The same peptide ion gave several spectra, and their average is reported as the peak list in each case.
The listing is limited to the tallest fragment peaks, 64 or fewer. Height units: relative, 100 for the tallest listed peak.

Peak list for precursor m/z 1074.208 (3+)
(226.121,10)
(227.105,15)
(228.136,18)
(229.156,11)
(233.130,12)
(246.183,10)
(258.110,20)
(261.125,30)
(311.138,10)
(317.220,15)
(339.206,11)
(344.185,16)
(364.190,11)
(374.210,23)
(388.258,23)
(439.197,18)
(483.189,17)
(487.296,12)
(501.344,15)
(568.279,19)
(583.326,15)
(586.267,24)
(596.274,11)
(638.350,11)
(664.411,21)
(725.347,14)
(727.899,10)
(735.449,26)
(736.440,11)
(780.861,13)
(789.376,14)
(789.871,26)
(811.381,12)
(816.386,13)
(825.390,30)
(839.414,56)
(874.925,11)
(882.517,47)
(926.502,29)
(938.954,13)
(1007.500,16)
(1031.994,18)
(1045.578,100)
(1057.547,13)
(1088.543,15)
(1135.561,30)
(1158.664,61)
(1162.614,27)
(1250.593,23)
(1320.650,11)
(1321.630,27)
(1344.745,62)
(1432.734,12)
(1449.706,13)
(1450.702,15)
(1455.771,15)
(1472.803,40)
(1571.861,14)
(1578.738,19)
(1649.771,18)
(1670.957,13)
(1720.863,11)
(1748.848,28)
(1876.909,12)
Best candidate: YGFDISRPAQN(deam)AQEAVQWLYFAYLAAVK (near certain)
Modifications: deamidation on N11
Elemental formula: C152H218N36O42
Matched intensity: 74%
Source protein: PFL-like enzyme TdcE (tdcE, P42632)
Protein's organism: Escherichia coli
Fragment annotation: 246.183: y2; 317.220: y3; 388.258: y4; 501.344: y5; 664.411: y6; 735.449: y7; 882.517: y8; 1045.578: y9; 1158.664: y10; 1344.745: y11; 1472.803: y12; 1571.861: y13; 483.189: b4; 596.274: b5; 839.414: b7; 1007.500: b9; 1135.561: b10; 568.279: b10^2; 1250.593: b11; 1321.630: b12; 1449.706: b13; 725.347: b13^2; 1578.738: b14; 789.871: b14^2; 1649.771: b15; 825.390: b15^2; 1748.848: b16; 874.925: b16^2; 1876.909: b17; 938.954: b17^2; 1031.994: b18^2; 1088.543: b19^2; 229.156: y2-NH3; 1455.771: y12-NH3; 780.861: b14-H2O^2; 816.386: b15-H2O^2; 1720.863: a16; 228.136: int(VQ); 258.110: int(QE); 311.138: int(YF); 736.440: y7 M+1; 1450.702: b13 M+1

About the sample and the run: Organism(s): Escherichia coli. These are HCD spectra.